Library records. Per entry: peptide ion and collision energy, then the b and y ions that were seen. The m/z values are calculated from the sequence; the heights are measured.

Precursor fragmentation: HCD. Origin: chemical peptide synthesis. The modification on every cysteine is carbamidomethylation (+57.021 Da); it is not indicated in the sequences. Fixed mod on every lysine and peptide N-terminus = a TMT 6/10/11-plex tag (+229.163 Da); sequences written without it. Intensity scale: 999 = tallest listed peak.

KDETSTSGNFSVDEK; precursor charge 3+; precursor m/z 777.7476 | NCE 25
294.2177 20 b1++
351.7312 440 b2++
376.2757 210 y1
416.2525 150 b3++
466.7763 110 b4++
477.2607 50 y6++
505.3183 519 y2
510.2923 120 b5++
534.2822 20 y7++
560.8162 210 b6++
587.4281 10 b1
604.3322 260 b7++
606.3089 20 y9++
620.3453 569 y3
632.8429 200 b8++
656.8328 10 y10++
689.8644 749 b9++
702.4550 20 b2
719.4137 320 y4
763.3986 999 b10++
806.4457 609 y5
806.9146 529 b11++
831.4976 20 b3
856.4488 240 b12++
913.9623 440 b13++
932.5453 20 b4
953.5141 140 y6
978.4836 120 b14++
1019.5773 20 b5
1067.5570 40 y7
1120.6250 20 b6
1124.5785 80 y8
1207.6571 20 b7
1211.6106 60 y9
1264.6785 20 b8
1312.6582 20 y10
1378.7214 30 b9
1399.6903 20 y11
1500.7379 20 y12
1629.7805 40 y13

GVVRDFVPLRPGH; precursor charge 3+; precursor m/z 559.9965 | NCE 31
156.0768 999 y1
213.0982 20 y2
310.1510 190 y3
321.2184 130 b4++
338.6981 120 y6++
378.7319 330 b5++
386.2601 40 b2
452.2661 70 b6++
461.7665 20 y8++
485.3285 60 b3
501.8003 190 b7++
550.3267 30 b8++
579.3362 20 y5
606.8687 50 b9++
676.3889 529 y6
684.9193 50 b10++
696.3989 20 y12++
775.4573 50 y7
922.5258 90 y8
1037.5527 50 y9

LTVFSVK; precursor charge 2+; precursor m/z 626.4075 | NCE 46
343.2543 819 b1
376.2757 709 y1
444.3019 999 b2
475.3441 270 y2
543.3704 519 b3
562.3762 390 y3
690.4388 330 b4
709.4446 320 y4
777.4708 240 b5
808.5130 80 y5
876.5392 20 b6
909.5607 90 y6

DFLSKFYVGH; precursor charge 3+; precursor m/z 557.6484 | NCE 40
156.0768 999 y1
213.0982 589 y2
312.1666 80 y3
345.1971 200 b1
492.2656 170 b2
525.3234 619 b5++
598.8576 809 b6++
605.3496 100 b3
680.3893 669 b7++
692.3817 60 b4
729.9235 140 b8++
758.4342 120 b9++

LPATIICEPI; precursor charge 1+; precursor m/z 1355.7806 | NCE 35
229.1547 160 y2
343.2543 999 b1
440.3070 90 b2
511.3441 240 b3
612.3918 869 b4
725.4759 480 b5
838.5599 240 b6
998.5906 120 b7
1127.6332 80 b8

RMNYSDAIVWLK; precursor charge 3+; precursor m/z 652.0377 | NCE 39
316.1810 20 b3++
376.2757 470 y1
386.2713 20 b1
441.2287 20 b5++
489.3598 490 y2
498.7422 999 b6++
534.2607 519 b7++
590.8027 250 b8++
640.3370 90 b9++
675.4391 360 y3
733.3766 10 b10++
774.5075 150 y4
887.5916 10 y5
958.6287 20 y6
996.4771 130 b6
1067.5142 110 b7
1180.5983 60 b8
1279.6666 20 b9

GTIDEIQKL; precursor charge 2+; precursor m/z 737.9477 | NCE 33
388.2393 250 b2
489.3598 250 y2
616.3503 999 b4
617.4184 250 y3
672.4004 749 b8++
730.5024 250 y4
745.3929 500 b5
859.5450 500 y5

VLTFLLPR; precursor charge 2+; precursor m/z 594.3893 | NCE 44
175.1190 513 y1
272.1717 815 y2
323.2078 13 y5++
329.2386 894 b1
385.2558 171 y3
430.2737 13 y7++
442.3227 434 b2
498.3398 118 y4
543.3704 828 b3
645.4083 145 y5
690.4388 999 b4
746.4559 158 y6
803.5228 592 b5
859.5400 342 y7
916.6069 79 b6

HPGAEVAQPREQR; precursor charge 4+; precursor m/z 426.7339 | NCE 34
175.1190 190 y1
184.1182 120 b1++
232.6446 60 b2++
261.1553 270 b3++
296.6739 80 b4++
303.1775 320 y2
343.1906 90 y5++
361.1952 140 b5++
367.2291 999 b1
407.2199 30 y6++
410.7294 40 b6++
432.2201 50 y3
442.7385 200 y7++
446.5689 60 y12+++
492.2727 320 y8++
521.3033 40 b3
556.7940 230 y9++
592.3126 350 y10++
620.8233 979 y11++
669.3497 190 y12++
685.3740 40 y5
721.3831 50 b5
813.4326 10 y6
884.4697 20 y7

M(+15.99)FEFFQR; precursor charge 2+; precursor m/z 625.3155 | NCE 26
175.1190 999 y1
303.1775 70 y2
377.2056 260 b1
450.2459 40 y3
524.2740 70 b2
597.3143 829 y4
653.3166 549 b3
726.3569 160 y5
800.3850 579 b4
873.4254 490 y6
947.4534 390 b5
1075.5120 360 b6

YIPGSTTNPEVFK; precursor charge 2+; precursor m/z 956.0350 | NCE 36
376.2757 190 y1
393.2336 999 b1
506.3176 589 b2
523.3442 230 y2
622.4125 120 y3
660.3918 20 b4
703.3799 30 y11++
747.4238 30 b5
751.4551 20 y4
759.9219 10 y12++
848.5079 330 y5
949.5192 20 b7
962.5508 40 y6
1063.5621 80 b8
1164.6462 10 y8
1251.6782 10 y9
1289.6575 20 b10
1308.6997 10 y10
1388.7260 20 b11
1405.7524 120 y11
1518.8365 10 y12

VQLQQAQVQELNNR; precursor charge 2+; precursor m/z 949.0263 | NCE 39
175.1190 300 y1
289.1619 110 y2
329.2386 979 b1
403.2048 130 y3
457.2972 999 b2
516.2889 300 y4
570.3813 310 b3
645.3315 80 y5
698.4398 280 b4
773.3900 90 y6
826.4984 180 b5
872.4584 80 y7
897.5355 140 b6
1000.5170 70 y8
1025.5941 150 b7
1071.5542 120 y9
1124.6625 60 b8
1199.6127 90 y10
1252.7211 20 b9
1327.6713 70 y11
1381.7637 10 b10
1440.7554 40 y12
1568.8140 20 y13

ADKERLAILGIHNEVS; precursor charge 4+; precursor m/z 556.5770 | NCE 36
106.0499 20 y1
205.1183 30 y2
353.5501 30 b5+++
414.9239 20 b7+++
416.2343 40 b2
451.7710 20 b4++
452.6186 20 b8+++
490.3132 10 b9+++
509.3204 350 b10+++
547.0151 999 b11+++
592.7014 280 b12+++
630.7157 140 b13+++
673.7299 60 b14+++
678.4242 20 b8++
734.9662 20 b9++
763.4769 500 b10++
820.0190 320 b11++